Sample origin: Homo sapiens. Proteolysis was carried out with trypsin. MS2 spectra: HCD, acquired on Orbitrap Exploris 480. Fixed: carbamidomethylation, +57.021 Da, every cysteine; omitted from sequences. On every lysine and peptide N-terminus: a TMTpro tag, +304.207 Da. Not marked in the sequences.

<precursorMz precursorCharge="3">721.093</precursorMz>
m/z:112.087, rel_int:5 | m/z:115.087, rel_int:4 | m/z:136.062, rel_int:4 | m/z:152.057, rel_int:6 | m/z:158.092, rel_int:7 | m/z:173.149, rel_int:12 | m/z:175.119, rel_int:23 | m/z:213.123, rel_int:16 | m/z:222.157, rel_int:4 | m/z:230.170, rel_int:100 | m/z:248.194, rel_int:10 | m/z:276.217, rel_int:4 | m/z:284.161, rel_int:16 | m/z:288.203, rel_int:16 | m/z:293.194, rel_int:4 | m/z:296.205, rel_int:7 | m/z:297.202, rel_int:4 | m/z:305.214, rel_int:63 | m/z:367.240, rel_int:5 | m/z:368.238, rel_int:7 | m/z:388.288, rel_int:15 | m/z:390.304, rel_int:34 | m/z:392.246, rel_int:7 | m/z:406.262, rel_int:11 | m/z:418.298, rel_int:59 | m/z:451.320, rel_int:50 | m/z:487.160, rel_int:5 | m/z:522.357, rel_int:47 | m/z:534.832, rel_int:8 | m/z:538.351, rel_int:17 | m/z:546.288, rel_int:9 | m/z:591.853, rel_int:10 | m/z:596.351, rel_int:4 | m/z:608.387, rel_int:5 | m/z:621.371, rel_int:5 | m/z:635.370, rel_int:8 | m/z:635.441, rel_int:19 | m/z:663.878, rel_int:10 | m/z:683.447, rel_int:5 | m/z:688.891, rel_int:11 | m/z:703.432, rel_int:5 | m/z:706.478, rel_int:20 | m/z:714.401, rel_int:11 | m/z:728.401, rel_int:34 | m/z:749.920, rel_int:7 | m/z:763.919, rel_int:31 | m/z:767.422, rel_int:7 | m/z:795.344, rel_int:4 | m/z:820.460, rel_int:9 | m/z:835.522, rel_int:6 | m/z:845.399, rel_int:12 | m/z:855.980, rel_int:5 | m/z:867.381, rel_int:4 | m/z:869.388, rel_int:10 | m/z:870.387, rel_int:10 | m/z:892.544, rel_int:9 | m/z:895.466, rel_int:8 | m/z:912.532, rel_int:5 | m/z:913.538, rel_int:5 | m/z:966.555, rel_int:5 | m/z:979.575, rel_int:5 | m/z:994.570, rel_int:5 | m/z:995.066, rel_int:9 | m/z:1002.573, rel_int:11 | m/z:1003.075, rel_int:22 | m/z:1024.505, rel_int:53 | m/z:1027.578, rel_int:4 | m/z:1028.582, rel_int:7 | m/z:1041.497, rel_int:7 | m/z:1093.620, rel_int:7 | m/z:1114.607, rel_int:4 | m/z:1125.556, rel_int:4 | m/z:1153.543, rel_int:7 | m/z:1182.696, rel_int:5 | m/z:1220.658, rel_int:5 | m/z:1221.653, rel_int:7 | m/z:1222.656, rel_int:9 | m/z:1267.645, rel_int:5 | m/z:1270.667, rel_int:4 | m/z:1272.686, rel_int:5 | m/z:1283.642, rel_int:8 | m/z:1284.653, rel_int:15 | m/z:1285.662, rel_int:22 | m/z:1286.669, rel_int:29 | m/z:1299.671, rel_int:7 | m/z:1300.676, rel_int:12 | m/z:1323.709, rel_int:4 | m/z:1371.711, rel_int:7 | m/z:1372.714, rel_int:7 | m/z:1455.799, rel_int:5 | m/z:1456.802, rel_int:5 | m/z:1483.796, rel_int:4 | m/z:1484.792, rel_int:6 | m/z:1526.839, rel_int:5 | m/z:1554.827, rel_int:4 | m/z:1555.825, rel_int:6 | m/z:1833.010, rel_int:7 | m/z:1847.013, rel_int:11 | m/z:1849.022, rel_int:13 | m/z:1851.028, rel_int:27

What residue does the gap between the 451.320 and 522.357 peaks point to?
gap=71.037; residue=alanine (A); residue mass=71.037

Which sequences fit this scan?
TKTENSGEALAK
Conf.: 0.99

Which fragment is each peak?
305.214 intact tag, 451.320 y1, 522.357 y2, 728.401 b8(2+), 763.919 b9(2+), 706.478 y4, 635.441 y3, 406.262 b1, 591.853 b5(2+), 663.878 b7(2+), 1222.656 y9, 892.544 y6, 820.460 b10(2+), 635.370 b6(2+), 534.832 b4(2+), 1093.620 y8, 835.522 y5, 1456.802 b8 M+1, 1455.799 b8, 1526.839 b9, 979.575 y7, 855.980 b11(2+), 1182.696 b5, 1323.709 y10

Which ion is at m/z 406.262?
m/z 406.262 is labelled b1, which refers to the first residue (T), charge 1+.

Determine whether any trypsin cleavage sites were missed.
No cut occurred after K2, so the count is 1.

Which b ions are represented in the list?
b1, b4, b5, b6, b7, b8, b9, b10 and b11.